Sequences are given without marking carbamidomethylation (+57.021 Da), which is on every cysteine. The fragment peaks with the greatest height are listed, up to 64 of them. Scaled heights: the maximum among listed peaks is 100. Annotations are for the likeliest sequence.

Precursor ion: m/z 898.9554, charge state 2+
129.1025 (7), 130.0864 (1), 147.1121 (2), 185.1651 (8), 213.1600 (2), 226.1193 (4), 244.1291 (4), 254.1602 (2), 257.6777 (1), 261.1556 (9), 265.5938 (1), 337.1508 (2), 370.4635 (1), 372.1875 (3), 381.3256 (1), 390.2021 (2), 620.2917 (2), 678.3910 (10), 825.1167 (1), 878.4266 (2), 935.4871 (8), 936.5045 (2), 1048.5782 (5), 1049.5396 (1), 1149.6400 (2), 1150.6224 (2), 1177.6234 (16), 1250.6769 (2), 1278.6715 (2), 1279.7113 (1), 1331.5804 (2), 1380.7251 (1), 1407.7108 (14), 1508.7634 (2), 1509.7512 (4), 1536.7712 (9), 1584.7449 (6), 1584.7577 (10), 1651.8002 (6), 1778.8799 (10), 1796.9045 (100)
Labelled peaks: 147.1121 (y1), 261.1556 (y2), 390.2021 (y3), 620.2917 (y5), 1331.5804 (y11), 1584.7449 (y13), 213.1600 (b2), 678.3910 (b6), 935.4871 (b8), 1048.5782 (b9), 1177.6234 (b10), 1278.6715 (b11), 1407.7108 (b12), 1536.7712 (b13), 129.1025 (y1-18), 130.0864 (y1-17), 244.1291 (y2-17), 372.1875 (y3-18), 185.1651 (a2), 1250.6769 (a11), 1508.7634 (a13), 1796.9045 (precursor)
Best match: IVPRPDQELETEENK
Estimated confidence: 99%
Modified residues: none
Formula: C76H125N21O29
Backbone bonds with an ion: 10 of 14
Protein match: Translation initiation factor IF-2, mitochondrial (LOC113492461, A0A7E5VBP5)
Protein positions: 138-152
Observed mass: 1795.896 Da
Residues the ladder does not order: I1-V2, P3-R4, P5-D6, Q7-E8

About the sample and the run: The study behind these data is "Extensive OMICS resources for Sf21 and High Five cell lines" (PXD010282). The study covers Spodoptera frugiperda and Trichoplusia ni. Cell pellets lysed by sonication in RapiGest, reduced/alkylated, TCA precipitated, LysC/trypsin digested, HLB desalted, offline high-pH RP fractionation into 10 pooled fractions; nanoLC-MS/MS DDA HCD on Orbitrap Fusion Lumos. Protease used: trypsin. Note that fragments of known charge are reported as if singly charged.